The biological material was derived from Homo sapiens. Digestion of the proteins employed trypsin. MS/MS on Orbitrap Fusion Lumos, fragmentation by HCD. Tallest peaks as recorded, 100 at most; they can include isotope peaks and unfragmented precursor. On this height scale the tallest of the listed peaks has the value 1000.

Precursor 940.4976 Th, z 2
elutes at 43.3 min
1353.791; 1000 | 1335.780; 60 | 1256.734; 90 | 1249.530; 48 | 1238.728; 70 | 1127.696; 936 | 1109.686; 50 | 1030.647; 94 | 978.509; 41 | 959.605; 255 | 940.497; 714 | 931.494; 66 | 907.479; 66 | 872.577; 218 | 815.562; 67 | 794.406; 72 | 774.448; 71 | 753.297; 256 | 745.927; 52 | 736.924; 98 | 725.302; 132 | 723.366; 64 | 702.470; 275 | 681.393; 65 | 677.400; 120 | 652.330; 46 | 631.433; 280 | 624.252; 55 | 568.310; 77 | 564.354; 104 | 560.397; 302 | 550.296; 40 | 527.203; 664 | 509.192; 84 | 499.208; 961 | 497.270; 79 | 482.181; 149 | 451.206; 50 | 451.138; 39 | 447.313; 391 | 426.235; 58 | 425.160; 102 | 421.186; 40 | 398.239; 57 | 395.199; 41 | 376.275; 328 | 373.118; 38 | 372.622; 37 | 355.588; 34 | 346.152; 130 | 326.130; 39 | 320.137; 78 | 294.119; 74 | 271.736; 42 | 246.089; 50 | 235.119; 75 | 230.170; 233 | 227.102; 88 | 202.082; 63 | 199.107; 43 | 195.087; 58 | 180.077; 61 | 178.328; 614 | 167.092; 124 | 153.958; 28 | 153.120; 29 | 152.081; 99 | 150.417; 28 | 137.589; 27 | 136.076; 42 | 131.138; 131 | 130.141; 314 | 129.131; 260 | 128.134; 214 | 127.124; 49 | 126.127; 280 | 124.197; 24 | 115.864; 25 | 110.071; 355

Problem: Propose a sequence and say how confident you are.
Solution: SNMGHPEPASGLAALAK(+229.16)
Certainty: confident, 99%
Also possible: none

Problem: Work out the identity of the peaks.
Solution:
ion	m/z
Imm-H	110.071
reporter	126.127
reporter	127.124
reporter	128.134
reporter	129.131
reporter	130.141
reporter	131.138
int. GH-CO	167.092
int. GH	195.087
int. PE-CO	199.107
b2	202.082
int. PE	227.102
whole tag	230.170
int. HP	235.119
int. NM	246.089
int. MGH	326.130
b4-NH3	373.118
y1	376.275
int. GHPE	421.186
int. PASGL	426.235
y2	447.313
int. PASGLA	497.270
a5	499.208
b5-H2O	509.192
b5	527.203
y3	560.397
y10++	564.354
b6	624.252
y4	631.433
y12++	677.400
y5	702.470
a7	725.302
y13-H2O++	736.924
y13++	745.927
b7	753.297
y6	815.562
y7	872.577
precursor-H2O++	931.494
precursor++	940.497
y8	959.605
y9	1030.647
y10-H2O	1109.686
y10	1127.696
y11-H2O	1238.728
y11	1256.734
y12-H2O	1335.780
y12	1353.791